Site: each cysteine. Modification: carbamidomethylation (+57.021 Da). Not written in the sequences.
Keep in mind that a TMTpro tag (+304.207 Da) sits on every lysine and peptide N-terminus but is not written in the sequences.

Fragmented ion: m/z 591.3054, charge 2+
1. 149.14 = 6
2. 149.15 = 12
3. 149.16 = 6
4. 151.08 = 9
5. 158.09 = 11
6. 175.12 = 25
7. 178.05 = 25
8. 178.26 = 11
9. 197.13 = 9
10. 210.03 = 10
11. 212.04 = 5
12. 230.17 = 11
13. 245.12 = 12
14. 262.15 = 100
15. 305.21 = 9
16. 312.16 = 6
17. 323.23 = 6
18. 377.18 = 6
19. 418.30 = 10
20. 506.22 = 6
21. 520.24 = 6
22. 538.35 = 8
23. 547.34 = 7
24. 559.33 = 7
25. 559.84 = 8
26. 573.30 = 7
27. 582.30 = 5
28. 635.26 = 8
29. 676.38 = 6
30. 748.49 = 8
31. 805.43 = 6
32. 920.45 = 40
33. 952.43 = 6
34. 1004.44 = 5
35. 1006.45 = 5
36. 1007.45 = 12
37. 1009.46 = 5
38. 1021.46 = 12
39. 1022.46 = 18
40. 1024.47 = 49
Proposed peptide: LEDSEER
Posterior probability: 0.90
Mods: only the fixed ones
Monoisotopic mass: 1180.5896 Da
Precursor error: +5.6 ppm
Bond coverage: 4 of 6
Observed mass: 1180.596 Da
What each peak is:
158.09	y1-17
175.12	y1
305.21	tag ion
418.30	b1
520.24	y4
547.34	b2
582.30	precursor-18(2+)
635.26	y5

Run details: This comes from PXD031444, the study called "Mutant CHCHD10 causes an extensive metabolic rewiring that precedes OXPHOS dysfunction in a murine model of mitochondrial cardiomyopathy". The sample is from Mus musculus. Conditions of this sample: material: heart. Proteins were proteolysed with trypsin. Instrument used: Orbitrap Fusion Lumos. Fragmentation used: HCD.